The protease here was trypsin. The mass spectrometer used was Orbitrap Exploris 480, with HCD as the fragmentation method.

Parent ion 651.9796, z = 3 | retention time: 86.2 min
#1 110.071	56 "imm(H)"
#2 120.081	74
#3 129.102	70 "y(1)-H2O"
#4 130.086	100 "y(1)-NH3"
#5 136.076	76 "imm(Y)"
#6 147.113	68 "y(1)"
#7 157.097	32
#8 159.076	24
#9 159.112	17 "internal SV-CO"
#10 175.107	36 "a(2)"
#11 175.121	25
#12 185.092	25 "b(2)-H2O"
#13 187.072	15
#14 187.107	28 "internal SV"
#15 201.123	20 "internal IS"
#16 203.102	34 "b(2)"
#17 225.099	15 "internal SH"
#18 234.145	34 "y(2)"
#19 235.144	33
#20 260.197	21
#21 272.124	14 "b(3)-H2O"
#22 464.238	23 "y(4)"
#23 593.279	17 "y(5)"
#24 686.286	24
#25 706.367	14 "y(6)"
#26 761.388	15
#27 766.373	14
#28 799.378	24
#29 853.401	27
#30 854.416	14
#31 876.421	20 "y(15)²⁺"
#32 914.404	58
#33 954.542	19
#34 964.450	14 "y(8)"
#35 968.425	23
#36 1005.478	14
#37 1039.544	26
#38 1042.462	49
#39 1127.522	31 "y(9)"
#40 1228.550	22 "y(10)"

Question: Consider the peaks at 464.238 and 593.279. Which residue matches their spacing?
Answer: The step is 129.041; glutamate (E) has residue mass 129.043 and matches it.

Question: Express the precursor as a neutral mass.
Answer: A neutral mass of 1952.917 Da follows from (m/z − 1.00728) × 3.

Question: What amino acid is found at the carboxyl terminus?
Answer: It is lysine (K).

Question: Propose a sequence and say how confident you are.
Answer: TTSVISHTYEEIETESK
Chance of being right: 0.99
Could also be: none close

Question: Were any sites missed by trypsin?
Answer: No missed sites.

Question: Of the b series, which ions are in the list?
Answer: b2.

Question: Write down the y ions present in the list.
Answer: y1, y2, y4, y5, y6, y8, y9, y10 and y15.

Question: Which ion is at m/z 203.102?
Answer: m/z 203.102 is due to b(2), that is, the first 2 residues (TT), charge 1+.